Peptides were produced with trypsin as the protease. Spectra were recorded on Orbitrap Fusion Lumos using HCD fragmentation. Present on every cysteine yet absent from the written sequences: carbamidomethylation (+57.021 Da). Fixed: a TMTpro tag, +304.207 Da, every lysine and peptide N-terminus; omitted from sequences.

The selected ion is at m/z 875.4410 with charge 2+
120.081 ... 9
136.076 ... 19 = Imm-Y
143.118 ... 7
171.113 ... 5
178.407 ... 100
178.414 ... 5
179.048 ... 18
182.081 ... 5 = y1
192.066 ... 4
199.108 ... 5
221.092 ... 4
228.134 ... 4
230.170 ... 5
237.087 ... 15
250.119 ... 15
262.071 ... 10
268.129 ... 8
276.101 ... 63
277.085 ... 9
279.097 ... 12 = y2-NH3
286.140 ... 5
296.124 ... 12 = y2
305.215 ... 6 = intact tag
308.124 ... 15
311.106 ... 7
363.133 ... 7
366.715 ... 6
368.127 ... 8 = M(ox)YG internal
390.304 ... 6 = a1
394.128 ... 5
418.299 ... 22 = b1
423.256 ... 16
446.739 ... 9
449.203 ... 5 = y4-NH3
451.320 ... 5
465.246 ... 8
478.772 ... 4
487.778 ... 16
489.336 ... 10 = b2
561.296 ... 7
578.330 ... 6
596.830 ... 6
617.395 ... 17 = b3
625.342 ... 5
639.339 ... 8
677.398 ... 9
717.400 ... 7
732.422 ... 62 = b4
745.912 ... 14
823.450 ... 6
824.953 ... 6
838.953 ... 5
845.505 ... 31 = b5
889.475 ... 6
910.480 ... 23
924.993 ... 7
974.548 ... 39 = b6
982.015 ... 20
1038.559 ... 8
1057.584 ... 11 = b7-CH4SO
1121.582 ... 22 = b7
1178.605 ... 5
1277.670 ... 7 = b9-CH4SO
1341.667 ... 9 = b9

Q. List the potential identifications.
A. IAQDLEM(ox)YGINY 0.99

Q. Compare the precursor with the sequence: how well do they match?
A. Theory gives m/z 875.4381; the error is then +3.4 ppm.

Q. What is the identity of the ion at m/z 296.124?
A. The peak at m/z 296.124 is y2: the last 2 residues (NY), charge 1+.

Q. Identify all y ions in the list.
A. y1 and y2.